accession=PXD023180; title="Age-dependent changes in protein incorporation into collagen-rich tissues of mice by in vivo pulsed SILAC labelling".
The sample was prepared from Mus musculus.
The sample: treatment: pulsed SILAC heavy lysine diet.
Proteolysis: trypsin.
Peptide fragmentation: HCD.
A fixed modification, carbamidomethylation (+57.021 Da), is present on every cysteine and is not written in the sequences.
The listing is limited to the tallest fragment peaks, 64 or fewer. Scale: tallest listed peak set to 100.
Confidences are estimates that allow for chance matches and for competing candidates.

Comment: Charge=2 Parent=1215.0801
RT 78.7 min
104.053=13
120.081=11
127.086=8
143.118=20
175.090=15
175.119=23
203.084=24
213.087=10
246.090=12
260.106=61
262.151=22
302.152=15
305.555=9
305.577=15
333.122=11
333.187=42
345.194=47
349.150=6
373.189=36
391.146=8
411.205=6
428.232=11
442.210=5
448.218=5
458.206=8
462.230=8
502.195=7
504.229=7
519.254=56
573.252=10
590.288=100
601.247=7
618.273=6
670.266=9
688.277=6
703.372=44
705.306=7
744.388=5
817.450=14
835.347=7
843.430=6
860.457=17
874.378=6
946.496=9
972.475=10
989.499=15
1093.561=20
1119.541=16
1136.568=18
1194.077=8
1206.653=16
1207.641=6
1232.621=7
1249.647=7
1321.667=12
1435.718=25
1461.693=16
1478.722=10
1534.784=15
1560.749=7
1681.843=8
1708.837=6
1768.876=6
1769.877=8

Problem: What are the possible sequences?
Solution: AMGIMNSFVNDIFER[Deamidated]IAGEASR - fairly confident, 90%

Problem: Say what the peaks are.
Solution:
- y1, 175.119
- y2, 262.151
- y3, 333.187
- y4, 462.230
- y5, 519.254
- y6, 590.288
- y7, 703.372
- y8, 860.457
- y9, 989.499
- y10, 1136.568
- y11, 1249.647
- y13, 1478.722
- b2, 203.084
- b3, 260.106
- b4, 373.189
- b5, 504.229
- b6, 618.273
- b7, 705.306
- y8-17, 843.430
- y9-17, 972.475
- y10-17, 1119.541
- y11-17, 1232.621
- y13-17, 1461.693
- y14-17, 1560.749
- b6-17, 601.247
- b7-17, 688.277
- b8-17, 835.347
- a2, 175.090
- a4, 345.194
- internal MN, 246.090
- internal MGI, 302.152
- internal MNS, 333.122
- internal NSF, 349.150
- internal NSFV, 448.218
- imm. M, 104.053
- imm. F, 120.081

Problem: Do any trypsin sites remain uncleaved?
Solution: There are none.

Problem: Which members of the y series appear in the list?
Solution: y1, y2, y3, y4, y5, y6, y7, y8, y9, y10, y11 and y13.